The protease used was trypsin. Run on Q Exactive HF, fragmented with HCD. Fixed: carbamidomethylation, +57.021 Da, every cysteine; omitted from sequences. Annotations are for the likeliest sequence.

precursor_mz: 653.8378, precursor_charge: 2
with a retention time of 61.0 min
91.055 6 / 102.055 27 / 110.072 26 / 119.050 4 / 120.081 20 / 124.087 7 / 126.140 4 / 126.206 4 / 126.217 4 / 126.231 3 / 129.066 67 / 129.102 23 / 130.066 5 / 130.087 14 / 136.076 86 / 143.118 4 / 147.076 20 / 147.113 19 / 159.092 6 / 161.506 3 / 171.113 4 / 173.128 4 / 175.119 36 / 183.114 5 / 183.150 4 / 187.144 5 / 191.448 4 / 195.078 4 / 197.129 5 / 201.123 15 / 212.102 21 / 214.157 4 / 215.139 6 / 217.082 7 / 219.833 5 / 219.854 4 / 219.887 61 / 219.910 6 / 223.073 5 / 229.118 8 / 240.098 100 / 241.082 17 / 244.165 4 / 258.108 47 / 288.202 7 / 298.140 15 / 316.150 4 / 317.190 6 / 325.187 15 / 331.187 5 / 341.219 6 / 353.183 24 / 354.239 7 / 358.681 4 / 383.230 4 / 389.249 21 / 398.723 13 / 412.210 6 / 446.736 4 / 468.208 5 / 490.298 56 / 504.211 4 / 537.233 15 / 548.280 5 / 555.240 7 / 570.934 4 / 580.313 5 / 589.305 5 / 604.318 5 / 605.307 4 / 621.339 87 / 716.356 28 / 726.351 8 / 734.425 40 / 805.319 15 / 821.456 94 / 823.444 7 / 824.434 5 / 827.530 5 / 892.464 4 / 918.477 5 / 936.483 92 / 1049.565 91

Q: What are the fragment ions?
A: y1 +R = 175.119 | y2 +L = 288.202 | y3 +T = 389.249 | y4 +T = 490.298 | y5 +M = 621.339 | y6 +L = 734.425 | y7 +S = 821.456 | y8 +N[Deamidated] = 936.483 | y9 +L = 1049.565 | b2 +EQ = 258.108 | y5-17 = 604.318 | y8-18 = 918.477 | y10-18(2+) = 580.313 | b2-18 = 240.098 | b2-17 = 241.082 | b3-18 = 353.183 | b4-18 = 468.208 | b5-18 = 555.240 | a1 = 102.055 | internal SL-28 = 173.128 | internal SL-18 = 183.114 | internal TL-28 = 187.144 | internal TL-18 = 197.129 | internal SL = 201.123 | internal TL = 215.139 | internal LN[Deamidated] = 229.118 | internal LN[Deamidated]S-18 = 298.140 | internal LN[Deamidated]S = 316.150

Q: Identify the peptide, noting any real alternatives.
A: EQLN[Deamidated]SLMTTLR [firm]